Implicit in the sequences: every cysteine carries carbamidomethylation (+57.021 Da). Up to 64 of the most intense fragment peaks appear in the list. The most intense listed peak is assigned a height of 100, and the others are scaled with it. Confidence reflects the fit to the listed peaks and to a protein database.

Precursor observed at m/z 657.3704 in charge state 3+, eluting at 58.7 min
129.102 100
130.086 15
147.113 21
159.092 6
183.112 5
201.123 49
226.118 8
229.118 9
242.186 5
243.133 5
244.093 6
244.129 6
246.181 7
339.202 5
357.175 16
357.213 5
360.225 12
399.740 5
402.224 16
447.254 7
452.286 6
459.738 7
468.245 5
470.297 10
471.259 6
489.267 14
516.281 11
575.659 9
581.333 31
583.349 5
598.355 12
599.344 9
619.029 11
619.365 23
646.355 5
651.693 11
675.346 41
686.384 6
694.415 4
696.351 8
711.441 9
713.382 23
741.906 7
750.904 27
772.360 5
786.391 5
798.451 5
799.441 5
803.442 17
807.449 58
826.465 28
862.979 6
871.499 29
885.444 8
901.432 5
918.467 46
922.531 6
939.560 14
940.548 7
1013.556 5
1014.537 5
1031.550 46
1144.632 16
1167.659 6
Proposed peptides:
1. DLKLENLLLDKWENVK 0.99
Theoretical neutral mass: 1969.0884 Da; From protein: Testis-specific serine/threonine-protein kinase 4 (TSSK4, Q6SA08); Position in protein: 148-163; Protein's organism: Homo sapiens; Order not fixed by the main ion series: none
Ions assigned:
| m/z | ion |
|---|---|
| 147.113 | y1 |
| 246.181 | y2 |
| 360.225 | y3 |
| 489.267 | y4 |
| 675.346 | y5 |
| 803.442 | y6 |
| 402.224 | y6²⁺ |
| 918.467 | y7 |
| 459.738 | y7²⁺ |
| 1031.550 | y8 |
| 516.281 | y8²⁺ |
| 1144.632 | y9 |
| 686.384 | y11²⁺ |
| 750.904 | y12²⁺ |
| 807.449 | y13²⁺ |
| 871.499 | y14²⁺ |
| 619.029 | y15³⁺ |
| 229.118 | b2 |
| 357.213 | b3 |
| 470.297 | b4 |
| 599.344 | b5 |
| 713.382 | b6 |
| 826.465 | b7 |
| 939.560 | b8 |
| 1167.659 | b10 |
| 129.102 | y1-H2O |
| 130.086 | y1-NH3 |
| 471.259 | y4-H2O |
| 901.432 | y7-NH3 |
| 1014.537 | y8-NH3 |
| 741.906 | y12-H2O²⁺ |
| 798.451 | y13-H2O²⁺ |
| 339.202 | b3-H2O |
| 452.286 | b4-H2O |
| 581.333 | b5-H2O |
| 696.351 | b6-NH3 |
| 922.531 | b8-NH3 |
| 201.123 | a2 |
| 651.693 | prec-NH3³⁺ |
| 242.186 | LK internal |
| 243.133 | LE internal |
| 244.093 | EN internal |
| 244.129 | DK internal |
| 357.175 | LEN internal |
| 159.092 | imm(W) |
| 619.365 | y15³⁺+i |

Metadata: The material is from Homo sapiens. enzyme=trypsin. Fragmentation: HCD.